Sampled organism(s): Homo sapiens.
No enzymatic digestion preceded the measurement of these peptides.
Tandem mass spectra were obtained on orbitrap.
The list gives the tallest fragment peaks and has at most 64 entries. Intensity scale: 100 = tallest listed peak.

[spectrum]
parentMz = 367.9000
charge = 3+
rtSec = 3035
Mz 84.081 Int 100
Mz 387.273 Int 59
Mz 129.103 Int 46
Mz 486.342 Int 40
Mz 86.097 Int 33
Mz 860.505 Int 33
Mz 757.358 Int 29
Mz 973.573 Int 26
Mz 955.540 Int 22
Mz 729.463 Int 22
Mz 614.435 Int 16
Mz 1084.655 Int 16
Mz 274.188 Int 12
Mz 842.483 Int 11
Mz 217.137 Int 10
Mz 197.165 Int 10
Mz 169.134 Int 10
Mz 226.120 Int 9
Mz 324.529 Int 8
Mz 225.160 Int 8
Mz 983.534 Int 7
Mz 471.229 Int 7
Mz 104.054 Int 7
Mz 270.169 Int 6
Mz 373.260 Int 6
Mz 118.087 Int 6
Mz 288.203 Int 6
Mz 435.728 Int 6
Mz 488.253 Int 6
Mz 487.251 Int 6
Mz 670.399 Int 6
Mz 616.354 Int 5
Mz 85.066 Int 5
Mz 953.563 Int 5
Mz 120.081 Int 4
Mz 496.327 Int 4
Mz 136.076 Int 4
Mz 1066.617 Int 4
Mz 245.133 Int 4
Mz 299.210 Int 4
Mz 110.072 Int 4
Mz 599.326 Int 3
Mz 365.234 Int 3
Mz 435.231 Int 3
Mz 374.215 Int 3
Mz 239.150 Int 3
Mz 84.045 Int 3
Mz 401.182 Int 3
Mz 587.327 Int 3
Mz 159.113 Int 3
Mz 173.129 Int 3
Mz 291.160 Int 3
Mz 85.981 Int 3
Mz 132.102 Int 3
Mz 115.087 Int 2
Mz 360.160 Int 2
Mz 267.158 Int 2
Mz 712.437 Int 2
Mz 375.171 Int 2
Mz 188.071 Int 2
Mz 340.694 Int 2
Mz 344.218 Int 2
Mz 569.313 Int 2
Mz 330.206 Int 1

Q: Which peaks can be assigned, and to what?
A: y1+ (132.102), y2+ (288.203), y3+ (387.273), y4+ (486.342), y5+ (614.435), y6+ (729.463), y6++ (365.234), y7+ (860.505), y8+ (973.573), b4+ (488.253), b5+ (616.354), y5-NH3++ (299.210), y6-NH3+ (712.437), y7-H2O+ (842.483), b2-NH3+ (225.160), b4-NH3+ (471.229), b5-NH3+ (599.326), b8-NH3+ (953.563), int(LM-CO) (217.137), int(LM) (245.133), int(LMD) (360.160), int(MDK) (375.171), imm(K-NH3) (84.081), imm(L/I) (86.097), imm(M) (104.054)

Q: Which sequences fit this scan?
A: KLMDKVVRL
Confidence: confident

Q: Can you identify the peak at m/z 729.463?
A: The peak at m/z 729.463 belongs to y6+, i.e. the last 6 residues (DKVVRL), charge 1+.

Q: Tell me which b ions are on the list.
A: b4 and b5.